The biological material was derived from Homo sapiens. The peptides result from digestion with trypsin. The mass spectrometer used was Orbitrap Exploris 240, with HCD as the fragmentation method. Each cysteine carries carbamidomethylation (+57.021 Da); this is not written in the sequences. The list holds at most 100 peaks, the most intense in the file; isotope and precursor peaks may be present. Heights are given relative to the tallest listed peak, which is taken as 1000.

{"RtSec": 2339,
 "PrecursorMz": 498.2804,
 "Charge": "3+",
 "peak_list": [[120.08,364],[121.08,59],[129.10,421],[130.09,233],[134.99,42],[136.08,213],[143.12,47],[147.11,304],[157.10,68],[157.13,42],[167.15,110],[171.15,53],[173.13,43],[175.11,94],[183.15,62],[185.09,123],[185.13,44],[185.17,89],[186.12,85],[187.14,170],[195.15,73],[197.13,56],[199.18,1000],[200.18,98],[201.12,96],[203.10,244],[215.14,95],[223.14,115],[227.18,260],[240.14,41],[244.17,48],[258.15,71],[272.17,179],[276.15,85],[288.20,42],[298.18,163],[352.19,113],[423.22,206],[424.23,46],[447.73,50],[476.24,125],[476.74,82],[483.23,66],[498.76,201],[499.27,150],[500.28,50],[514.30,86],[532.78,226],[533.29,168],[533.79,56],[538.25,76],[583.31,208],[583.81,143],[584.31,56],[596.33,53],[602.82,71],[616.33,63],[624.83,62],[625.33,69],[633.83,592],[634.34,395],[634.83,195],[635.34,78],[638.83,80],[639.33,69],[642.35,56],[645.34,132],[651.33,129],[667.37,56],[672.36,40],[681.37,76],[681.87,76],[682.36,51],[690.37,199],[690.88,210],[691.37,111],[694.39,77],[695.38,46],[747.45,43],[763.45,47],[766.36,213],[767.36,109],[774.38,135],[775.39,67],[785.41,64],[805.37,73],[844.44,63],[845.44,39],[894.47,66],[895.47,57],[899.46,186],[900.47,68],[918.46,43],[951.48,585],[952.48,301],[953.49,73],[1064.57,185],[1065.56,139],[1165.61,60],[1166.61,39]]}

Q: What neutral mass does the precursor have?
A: 1491.819 Da, i.e. (m/z − 1.00728) × 3.

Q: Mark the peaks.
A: {"147.11": "y1 +K", "276.15": "y2 +E", "423.22": "y3 +F", "538.25": "y4 +D", "651.33": "y5 +L", "766.36": "y6 +D", "447.73": "y7 2+ +K", "951.48": "y8 +G", "476.24": "y8 2+", "1064.57": "y9 +I", "532.78": "y9 2+", "1165.61": "y10 +T", "583.31": "y10 2+", "633.83": "y11 2+ +T", "690.37": "y12 2+ +L", "227.18": "b2 +LL", "129.10": "y1-H2O", "130.09": "y1-NH3", "258.15": "y2-H2O", "624.83": "y11-H2O 2+", "681.37": "y12-H2O 2+", "199.18": "a2", "175.11": "int. TT-CO", "185.09": "int. TT-H2O", "186.12": "int. GK", "187.14": "int. LT-CO", "197.13": "int. LT-H2O", "203.10": "int. TT", "215.14": "int. LT", "120.08": "imm F", "121.08": "imm F isotope", "200.18": "a2 isotope", "424.23": "y3 isotope", "476.74": "y8 2+ isotope", "533.29": "y9 2+ isotope", "533.79": "y9 2+ 2nd isotope", "583.81": "y10 2+ isotope", "584.31": "y10 2+ 2nd isotope", "625.33": "y11-H2O 2+ isotope", "634.34": "y11 2+ isotope", "634.83": "y11 2+ 2nd isotope", "635.34": "y11 2+ 3rd isotope", "681.87": "y12-H2O 2+ isotope", "690.88": "y12 2+ isotope", "691.37": "y12 2+ 2nd isotope", "767.36": "y6 isotope", "952.48": "y8 isotope", "953.49": "y8 2nd isotope", "1065.56": "y9 isotope", "1166.61": "y10 isotope"}

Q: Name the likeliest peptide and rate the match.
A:
1. LLTTIGKDLDFEK	very strong

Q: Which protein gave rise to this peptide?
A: Eukaryotic translation initiation factor 4 gamma 3 (EIF4G3, O43432), residues 932 to 944; the same sequence is also encoded elsewhere (other genes: 1).

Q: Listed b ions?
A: b2.

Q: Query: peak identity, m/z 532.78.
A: It is y9 2+ at m/z 532.78: the last 9 residues (IGKDLDFEK), charge 2+.